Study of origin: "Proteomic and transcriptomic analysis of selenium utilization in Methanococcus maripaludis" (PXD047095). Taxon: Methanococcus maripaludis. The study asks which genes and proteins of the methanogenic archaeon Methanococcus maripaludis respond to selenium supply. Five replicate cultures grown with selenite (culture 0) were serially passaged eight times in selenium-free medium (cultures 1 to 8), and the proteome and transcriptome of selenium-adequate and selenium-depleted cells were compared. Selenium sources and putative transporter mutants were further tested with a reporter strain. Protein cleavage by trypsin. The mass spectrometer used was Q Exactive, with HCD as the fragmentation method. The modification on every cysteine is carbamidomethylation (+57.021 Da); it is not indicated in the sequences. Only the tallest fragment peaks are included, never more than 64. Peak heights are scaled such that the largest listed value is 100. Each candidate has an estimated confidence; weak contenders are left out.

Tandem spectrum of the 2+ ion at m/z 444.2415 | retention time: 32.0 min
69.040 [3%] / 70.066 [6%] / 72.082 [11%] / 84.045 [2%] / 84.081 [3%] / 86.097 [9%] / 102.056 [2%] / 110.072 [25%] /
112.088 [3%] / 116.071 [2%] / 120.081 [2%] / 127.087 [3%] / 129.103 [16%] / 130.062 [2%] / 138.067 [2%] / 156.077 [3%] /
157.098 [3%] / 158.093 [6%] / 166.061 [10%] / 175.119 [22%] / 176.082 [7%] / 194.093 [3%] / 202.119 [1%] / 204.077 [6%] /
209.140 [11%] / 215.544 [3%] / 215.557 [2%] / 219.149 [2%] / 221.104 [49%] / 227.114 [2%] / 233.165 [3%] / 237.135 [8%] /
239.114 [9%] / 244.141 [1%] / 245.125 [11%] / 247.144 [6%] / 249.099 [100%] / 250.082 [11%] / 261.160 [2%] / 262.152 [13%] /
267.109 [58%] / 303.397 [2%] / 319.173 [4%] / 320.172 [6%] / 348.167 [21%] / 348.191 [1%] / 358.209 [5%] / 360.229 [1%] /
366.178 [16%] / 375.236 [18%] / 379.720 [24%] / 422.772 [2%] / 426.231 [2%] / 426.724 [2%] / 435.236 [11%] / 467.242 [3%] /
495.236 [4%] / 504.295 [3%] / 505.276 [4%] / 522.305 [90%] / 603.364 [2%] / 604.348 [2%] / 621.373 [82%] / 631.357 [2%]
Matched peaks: y1+ +R 175.119 | y2+ +S 262.152 | y3+ +L 375.236 | y4+ +F 522.305 | y5+ +V 621.373 | y6++ +H 379.720 | b2+ +EH 267.109 | b3+ +V 366.178 | y1-NH3+ 158.093 | y2-H2O+ 244.141 | y2-NH3+ 245.125 | y3-NH3+ 358.209 | y4-H2O+ 504.295 | y4-NH3+ 505.276 | y5-H2O+ 603.364 | y5-NH3+ 604.348 | b2-H2O+ 249.099 | b3-H2O+ 348.167 | b4-H2O+ 495.236 | a1+ 102.056 | a2+ 239.114 | parent-H2O++ 435.236 | int(HV-CO) 209.140 | int(VF-CO) 219.149 | int(FL-CO) 233.165 | int(HV) 237.135 | int(VF) 247.144 | int(FL) 261.160 | int(FLS) 348.191 | int(VFL) 360.229 | immonium V 72.082 | immonium E-H2O 84.045 | immonium L/I 86.097 | immonium H 110.072 | immonium R-NH3 112.088 | immonium F 120.081
Best candidate: EHVFLSR
Conf.: 99%
Alternative assignments: none found
Monoisotopic mass: 886.4661 Da
Backbone bonds with an ion: 6 of 6
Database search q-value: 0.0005
Source protein: Elongation factor 1-alpha (tuf, Q6LXI1)
Protein's organism: Methanococcus maripaludis
Neutral mass: 886.468 Da
Order not shown by the fragments: none